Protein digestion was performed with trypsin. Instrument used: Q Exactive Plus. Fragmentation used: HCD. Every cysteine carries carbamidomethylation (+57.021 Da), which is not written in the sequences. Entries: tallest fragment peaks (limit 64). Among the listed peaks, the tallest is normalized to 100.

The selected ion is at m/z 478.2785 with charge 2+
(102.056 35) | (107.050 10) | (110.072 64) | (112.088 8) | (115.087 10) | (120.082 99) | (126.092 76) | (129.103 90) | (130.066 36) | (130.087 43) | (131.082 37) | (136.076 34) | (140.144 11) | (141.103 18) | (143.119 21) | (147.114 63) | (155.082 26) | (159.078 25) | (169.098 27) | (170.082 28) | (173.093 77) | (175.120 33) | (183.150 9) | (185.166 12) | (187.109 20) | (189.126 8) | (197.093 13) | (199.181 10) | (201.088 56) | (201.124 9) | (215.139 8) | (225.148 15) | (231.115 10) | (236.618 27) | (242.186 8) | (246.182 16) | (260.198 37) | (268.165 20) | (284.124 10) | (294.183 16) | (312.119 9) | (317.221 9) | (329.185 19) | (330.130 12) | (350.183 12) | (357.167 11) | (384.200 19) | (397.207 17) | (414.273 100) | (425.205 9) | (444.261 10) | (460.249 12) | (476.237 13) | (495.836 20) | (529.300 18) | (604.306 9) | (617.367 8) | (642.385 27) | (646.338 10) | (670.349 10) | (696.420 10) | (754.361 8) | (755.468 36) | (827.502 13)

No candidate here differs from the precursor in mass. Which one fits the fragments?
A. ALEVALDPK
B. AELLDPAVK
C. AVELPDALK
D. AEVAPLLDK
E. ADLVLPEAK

Option: B; peptide: AELLDPAVK. b and y ion matches: 2 for A, 8 for B, 2 for C, 3 for D and 2 for E.

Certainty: 99%
Annotation:
102.056 immonium E
129.103 y1-H2O
130.087 y1-NH3
147.114 y1
173.093 a2
201.088 b2
246.182 y2
268.165 int. PAV
284.124 int. DPA
317.221 y3
397.207 int. LDPA
414.273 y4
529.300 y5
642.385 y6
755.468 y7